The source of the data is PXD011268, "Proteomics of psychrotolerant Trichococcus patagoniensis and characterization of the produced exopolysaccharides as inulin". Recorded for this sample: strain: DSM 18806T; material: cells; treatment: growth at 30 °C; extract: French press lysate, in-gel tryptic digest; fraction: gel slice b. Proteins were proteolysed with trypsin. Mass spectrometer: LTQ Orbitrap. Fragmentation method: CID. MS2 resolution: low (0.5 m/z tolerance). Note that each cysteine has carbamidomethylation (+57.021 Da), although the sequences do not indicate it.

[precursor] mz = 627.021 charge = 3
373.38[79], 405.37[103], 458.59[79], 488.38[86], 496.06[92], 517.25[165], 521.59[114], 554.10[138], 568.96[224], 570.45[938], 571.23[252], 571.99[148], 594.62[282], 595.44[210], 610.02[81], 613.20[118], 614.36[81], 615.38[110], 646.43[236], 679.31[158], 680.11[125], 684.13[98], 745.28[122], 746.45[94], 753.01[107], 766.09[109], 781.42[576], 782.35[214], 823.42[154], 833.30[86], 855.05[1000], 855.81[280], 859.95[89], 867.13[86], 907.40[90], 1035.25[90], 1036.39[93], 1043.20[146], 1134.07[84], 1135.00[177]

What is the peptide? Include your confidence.
GIFGFGQKEAVVEITRK (confident, 99%)

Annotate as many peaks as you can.
373.38 -> y6++, 458.59 -> y8++, 517.25 -> y4, 521.59 -> y14+++, 570.45 -> y15+++, 646.43 -> y5, 679.31 -> y12++ or a7, 745.28 -> y6, 753.01 -> y13++, 781.42 -> y14++, 855.05 -> y15++, 867.13 -> b16++